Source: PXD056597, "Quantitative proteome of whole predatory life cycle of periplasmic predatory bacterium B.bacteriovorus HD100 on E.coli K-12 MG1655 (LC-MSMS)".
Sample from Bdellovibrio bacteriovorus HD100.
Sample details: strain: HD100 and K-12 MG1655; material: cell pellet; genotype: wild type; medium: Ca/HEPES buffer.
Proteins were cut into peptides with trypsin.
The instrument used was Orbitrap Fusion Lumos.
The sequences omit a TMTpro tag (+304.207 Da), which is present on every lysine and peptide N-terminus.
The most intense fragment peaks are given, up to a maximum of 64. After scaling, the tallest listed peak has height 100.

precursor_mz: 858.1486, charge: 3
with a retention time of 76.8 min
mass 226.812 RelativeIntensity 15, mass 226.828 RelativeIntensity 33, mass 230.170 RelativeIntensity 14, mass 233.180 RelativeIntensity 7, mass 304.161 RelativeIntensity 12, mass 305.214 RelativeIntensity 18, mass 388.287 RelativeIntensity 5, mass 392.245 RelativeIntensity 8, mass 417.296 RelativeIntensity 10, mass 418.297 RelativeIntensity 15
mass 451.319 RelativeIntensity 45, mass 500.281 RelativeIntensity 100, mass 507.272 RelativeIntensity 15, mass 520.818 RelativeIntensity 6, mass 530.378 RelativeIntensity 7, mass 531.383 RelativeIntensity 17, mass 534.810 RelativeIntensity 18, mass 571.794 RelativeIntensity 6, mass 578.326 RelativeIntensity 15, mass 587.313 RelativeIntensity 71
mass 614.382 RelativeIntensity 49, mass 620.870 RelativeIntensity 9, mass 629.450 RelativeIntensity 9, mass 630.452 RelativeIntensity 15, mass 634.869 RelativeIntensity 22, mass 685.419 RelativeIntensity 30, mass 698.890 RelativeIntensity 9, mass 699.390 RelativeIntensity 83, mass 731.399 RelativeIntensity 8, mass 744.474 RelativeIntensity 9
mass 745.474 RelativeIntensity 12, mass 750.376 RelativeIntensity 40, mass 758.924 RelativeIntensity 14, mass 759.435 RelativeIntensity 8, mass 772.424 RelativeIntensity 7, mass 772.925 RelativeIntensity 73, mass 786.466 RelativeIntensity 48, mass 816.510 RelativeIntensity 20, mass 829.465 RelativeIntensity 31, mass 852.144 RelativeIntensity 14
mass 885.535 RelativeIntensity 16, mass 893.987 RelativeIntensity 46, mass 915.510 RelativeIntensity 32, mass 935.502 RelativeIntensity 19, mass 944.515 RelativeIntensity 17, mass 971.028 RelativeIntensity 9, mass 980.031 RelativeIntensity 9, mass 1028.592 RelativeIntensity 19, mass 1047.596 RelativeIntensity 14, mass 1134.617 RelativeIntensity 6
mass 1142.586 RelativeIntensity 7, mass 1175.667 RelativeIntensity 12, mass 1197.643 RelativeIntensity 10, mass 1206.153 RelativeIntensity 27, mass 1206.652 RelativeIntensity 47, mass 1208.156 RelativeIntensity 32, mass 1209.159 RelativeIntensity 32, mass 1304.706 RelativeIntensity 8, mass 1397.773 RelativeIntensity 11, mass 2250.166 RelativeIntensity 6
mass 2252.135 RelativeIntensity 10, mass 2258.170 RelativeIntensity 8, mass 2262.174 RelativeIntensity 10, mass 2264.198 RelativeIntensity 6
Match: SDKESLEFLETAYK [very strong, 99%]
Modifications: only the fixed ones; Formula: C98[13C]21H189N19[15N]6O36; Calculated monoisotopic mass: 2571.4254 Da; Error: -0.5 ppm; Intensity explained: 48%; Backbone bonds with an ion: 12 of 13; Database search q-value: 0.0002; Protein match: J domain-containing protein (Bd1136, Q6MNU7); Protein positions: 119-132; Organism: Bdellovibrio bacteriovorus; Observed mass: 2571.424 Da
Peaks accounted for: {"305.21": "whole tag", "392.25": "b1", "451.32": "y1", "507.27": "b2", "534.81": "b4^2", "578.33": "b5^2", "614.38": "y2", "634.87": "b6^2", "685.42": "y3", "699.39": "b7^2", "772.93": "b8^2", "786.47": "y4", "829.47": "b9^2", "852.14": "precursor-18^3", "893.99": "b10^2", "915.51": "y5", "935.50": "b11-18^2", "944.52": "b11^2", "971.03": "b12-18^2", "980.03": "b12^2", "1028.59": "y6", "1175.67": "y7", "1304.71": "y8", "1397.77": "b7"}